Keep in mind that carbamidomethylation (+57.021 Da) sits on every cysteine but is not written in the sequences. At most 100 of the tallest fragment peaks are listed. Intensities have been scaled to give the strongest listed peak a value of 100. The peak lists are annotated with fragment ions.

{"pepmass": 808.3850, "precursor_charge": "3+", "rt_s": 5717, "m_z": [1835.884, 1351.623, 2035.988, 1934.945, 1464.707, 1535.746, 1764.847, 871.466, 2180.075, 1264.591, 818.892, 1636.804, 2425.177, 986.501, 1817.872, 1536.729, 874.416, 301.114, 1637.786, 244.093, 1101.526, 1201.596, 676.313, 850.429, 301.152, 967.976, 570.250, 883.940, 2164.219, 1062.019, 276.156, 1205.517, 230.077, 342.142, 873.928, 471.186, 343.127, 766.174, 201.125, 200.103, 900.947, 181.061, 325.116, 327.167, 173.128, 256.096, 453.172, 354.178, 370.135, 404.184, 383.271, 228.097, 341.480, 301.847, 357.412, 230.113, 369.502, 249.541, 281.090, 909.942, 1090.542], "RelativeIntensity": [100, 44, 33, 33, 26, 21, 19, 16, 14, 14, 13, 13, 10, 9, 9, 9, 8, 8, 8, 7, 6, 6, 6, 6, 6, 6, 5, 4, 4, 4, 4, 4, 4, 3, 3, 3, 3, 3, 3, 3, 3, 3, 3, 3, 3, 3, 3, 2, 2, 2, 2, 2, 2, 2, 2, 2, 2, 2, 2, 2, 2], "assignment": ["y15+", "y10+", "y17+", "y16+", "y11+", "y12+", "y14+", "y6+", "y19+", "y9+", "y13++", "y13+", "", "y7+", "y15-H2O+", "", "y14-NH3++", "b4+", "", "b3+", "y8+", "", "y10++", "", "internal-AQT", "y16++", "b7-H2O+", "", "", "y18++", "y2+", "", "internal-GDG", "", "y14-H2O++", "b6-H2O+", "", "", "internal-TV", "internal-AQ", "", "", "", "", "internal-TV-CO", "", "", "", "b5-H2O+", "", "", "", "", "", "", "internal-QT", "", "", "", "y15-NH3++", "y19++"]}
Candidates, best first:
1. AGDGSTVAQTALSYDDYRYLEK, firm
PTMs: none; Theoretical neutral mass: 2422.1288 Da; Precursor mass error: +1.8 ppm; Explained intensity: 82%; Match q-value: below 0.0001; Precursor neutral mass: 2422.133 Da; Order not shown by the fragments: A1-D3, Y17-L20, E21-K22

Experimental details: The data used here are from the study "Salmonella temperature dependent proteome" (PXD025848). This one is from Salmonella enterica subsp. enterica serovar Typhimurium str. 14028S. Sample conditions: strain: 14028s (NCTC 12023); genotype: wild type; material: whole cell lysate; treatment: growth temperature 20 °C; medium: LB medium. Proteins were proteolysed with trypsin. Measurements were performed with Q Exactive as the instrument.